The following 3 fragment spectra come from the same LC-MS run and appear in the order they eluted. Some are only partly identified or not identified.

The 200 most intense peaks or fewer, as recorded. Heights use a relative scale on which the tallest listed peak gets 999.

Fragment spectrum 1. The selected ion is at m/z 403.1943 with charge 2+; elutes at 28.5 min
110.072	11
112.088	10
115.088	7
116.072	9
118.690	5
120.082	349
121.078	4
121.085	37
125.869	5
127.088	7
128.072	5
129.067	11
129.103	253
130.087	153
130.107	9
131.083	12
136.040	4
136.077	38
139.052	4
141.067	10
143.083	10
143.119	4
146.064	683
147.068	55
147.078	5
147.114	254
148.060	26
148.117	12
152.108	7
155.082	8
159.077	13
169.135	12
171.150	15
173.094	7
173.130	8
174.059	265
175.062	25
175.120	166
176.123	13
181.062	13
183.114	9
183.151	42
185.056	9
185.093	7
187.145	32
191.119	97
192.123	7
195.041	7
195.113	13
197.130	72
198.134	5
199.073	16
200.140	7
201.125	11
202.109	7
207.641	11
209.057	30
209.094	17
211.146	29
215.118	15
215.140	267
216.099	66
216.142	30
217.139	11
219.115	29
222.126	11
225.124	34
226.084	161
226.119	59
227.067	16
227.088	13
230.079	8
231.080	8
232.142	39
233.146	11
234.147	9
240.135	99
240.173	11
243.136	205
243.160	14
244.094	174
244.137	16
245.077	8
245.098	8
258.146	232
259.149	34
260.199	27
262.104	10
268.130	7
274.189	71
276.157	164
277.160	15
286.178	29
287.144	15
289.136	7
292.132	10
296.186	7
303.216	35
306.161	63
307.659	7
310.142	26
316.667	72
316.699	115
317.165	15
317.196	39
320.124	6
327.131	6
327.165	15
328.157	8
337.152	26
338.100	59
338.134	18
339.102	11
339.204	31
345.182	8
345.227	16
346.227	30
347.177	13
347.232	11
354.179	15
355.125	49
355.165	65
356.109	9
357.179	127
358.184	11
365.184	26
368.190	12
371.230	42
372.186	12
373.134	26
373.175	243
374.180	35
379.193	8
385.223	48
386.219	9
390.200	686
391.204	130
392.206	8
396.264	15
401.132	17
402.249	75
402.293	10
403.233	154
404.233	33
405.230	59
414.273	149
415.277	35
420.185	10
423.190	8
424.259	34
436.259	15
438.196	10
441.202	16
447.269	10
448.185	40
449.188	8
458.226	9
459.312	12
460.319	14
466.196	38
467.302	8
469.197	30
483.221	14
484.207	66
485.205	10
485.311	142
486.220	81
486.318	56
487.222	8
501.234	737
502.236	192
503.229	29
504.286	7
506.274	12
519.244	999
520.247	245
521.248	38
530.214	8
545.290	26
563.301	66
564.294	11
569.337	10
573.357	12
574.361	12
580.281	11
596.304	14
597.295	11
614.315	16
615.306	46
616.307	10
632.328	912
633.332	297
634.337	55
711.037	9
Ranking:
1. (ac)-MIENEK (50%)
2. (ac)-MLENEK (50%)
Ion assignments for the first candidate:
y1-18 129.103
y1-17 130.087
y1-18 M+1 130.107
a1 146.064
a1 M+1 147.068
y1 147.114
y1 M+1 148.117
b1 174.059
b1 M+1 175.062
internal-IE-28 215.140
internal-EN-28 216.099
internal-IE-28 M+1 216.142
internal-IE-18 225.124
internal-EN-18 226.084
internal-EN-18 M+1 227.088
internal-IE 243.136
internal-EN 244.094
internal-IE M+1 244.137
internal-EN M+1 245.098
y2-18 258.146
y2-18 M+1 259.149
y2 276.157
y2 M+1 277.160
b2 287.144
y5-18^2 307.659
y5^2 316.667
internal-IEN 357.179
internal-IEN M+1 358.184
y3-18 372.186
y3-17 373.175
y3-17 M+1 374.180
y3 390.200
y3 M+1 391.204
y3 M+2 392.206
internal-IENE 486.220
internal-IENE M+1 487.222
y4-18 501.234
y4-18 M+1 502.236
y4 519.244
y4 M+1 520.247
y4 M+2 521.248
y5-18 614.315
y5-17 615.306
y5-17 M+1 616.307
y5 632.328
y5 M+1 633.332
y5 M+2 634.337

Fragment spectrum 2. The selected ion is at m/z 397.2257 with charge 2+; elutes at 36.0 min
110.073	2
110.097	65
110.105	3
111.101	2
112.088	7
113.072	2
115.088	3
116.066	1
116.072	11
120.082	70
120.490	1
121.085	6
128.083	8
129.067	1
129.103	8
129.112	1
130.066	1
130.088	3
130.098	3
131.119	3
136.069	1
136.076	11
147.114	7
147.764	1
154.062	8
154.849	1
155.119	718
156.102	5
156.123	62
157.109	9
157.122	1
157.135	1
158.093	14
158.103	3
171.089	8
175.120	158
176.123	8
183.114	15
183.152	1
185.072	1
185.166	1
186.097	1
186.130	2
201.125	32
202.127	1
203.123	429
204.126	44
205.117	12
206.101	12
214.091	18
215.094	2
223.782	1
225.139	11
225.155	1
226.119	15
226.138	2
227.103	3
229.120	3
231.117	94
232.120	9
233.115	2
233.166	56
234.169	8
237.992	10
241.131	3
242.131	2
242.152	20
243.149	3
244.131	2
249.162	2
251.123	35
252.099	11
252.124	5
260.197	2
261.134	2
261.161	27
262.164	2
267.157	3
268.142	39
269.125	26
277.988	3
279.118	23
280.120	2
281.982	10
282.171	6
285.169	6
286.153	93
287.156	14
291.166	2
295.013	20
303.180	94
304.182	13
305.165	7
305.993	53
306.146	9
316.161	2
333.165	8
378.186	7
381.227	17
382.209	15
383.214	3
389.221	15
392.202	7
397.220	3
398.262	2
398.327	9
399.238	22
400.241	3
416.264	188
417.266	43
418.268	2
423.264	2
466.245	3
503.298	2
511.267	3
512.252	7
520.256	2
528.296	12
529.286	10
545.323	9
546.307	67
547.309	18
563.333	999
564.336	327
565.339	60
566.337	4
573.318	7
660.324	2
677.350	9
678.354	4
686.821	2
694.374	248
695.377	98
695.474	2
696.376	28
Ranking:
1. VMFLQR (99%)
Formula: C36H60N10O8S
Precursor mass error: +6.6 ppm
Intensity explained: 71%
Ion assignments:
Imm-R-17 112.088
Imm-F 120.082
Imm-F M+1 121.085
y1-18 157.109
y1-17 158.093
y1 175.120
y1 M+1 176.123
a2 203.123
a2 M+1 204.126
b2 231.117
b2 M+1 232.120
internal-FL-28 233.166
internal-FL-28 M+1 234.169
internal-LQ 242.152
internal-MF-28 251.123
internal-MF-28 M+1 252.124
internal-FL 261.161
internal-FL M+1 262.164
internal-MF 279.118
internal-MF M+1 280.120
y4^2 282.171
y2-18 285.169
y2-17 286.153
y2-17 M+1 287.156
y2 303.180
y2 M+1 304.182
b3 378.186
internal-FLQ 389.221
internal-MFL 392.202
y3-17 399.238
y3-17 M+1 400.241
y3 416.264
y3 M+1 417.266
y3 M+2 418.268
y4-18 545.323
y4-17 546.307
y4-17 M+1 547.309
y4 563.333
y4 M+1 564.336
y4 M+2 565.339
y4 M+3 566.337
y5-17 677.350
y5-17 M+1 678.354
y5 694.374
y5 M+1 695.377
y5 M+2 696.376

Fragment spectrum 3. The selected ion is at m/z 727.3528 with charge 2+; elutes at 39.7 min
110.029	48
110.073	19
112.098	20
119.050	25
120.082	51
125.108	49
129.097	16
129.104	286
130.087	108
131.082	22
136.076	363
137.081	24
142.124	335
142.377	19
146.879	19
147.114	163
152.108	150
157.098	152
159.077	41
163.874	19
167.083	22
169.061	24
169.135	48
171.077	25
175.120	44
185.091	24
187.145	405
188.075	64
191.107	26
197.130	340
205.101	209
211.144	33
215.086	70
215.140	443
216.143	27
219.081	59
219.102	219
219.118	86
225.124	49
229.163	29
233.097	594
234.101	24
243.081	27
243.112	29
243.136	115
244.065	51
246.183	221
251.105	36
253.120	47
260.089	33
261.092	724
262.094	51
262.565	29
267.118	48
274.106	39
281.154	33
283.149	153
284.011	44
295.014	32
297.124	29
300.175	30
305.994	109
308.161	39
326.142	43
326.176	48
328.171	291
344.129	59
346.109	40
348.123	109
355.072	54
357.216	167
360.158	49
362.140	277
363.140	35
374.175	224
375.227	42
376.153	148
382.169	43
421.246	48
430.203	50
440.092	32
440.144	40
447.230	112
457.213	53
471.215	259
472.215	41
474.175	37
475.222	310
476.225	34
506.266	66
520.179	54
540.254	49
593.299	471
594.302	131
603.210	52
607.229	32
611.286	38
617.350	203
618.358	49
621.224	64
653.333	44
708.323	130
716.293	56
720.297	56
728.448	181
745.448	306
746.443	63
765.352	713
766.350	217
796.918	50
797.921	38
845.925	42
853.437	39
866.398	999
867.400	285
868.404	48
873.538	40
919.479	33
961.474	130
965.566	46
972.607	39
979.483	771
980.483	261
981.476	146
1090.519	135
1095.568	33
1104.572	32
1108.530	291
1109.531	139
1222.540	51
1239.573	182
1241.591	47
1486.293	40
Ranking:
1. LTMELTGDSMEVK (99%)
Formula: C60H104N14O23S2
Precursor mass error: +4.8 ppm
Intensity explained: 67%
Ion assignments:
y1-18 129.104
y1-17 130.087
internal-TG-28 131.082
y1 147.114
internal-TG 159.077
a2 187.145
b2-18 197.130
internal-TM-28 205.101
internal-TM-18 215.086
b2 215.140
b2 M+1 216.143
internal-SM 219.081
internal-EL-18 225.124
internal-TM 233.097
internal-TM M+1 234.101
internal-ME-18 243.081
internal-EL 243.136
y2 246.183
internal-GDS 260.089
internal-ME 261.092
internal-ME M+1 262.094
internal-TGD 274.106
b3-18 328.171
internal-TME-18 344.129
internal-SME 348.123
y3-18 357.216
internal-MEV 360.158
internal-TME 362.140
internal-TME M+1 363.140
y7-18^2 374.175
y3 375.227
a4 447.230
b4-18 457.213
b4 475.222
b4 M+1 476.225
y4 506.266
y5 593.299
y5 M+1 594.302
y11-18^2 611.286
y6 708.323
y7 765.352
y7 M+1 766.350
y8 866.398
y8 M+1 867.400
y8 M+2 868.404
y9-18 961.474
y9 979.483
y9 M+1 980.483
y10-18 1090.519
y10 1108.530
y10 M+1 1109.531
y11-17 1222.540
y11 1239.573

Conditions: Sample organism: Homo sapiens. Digestion: trypsin. Fragmentation used: HCD.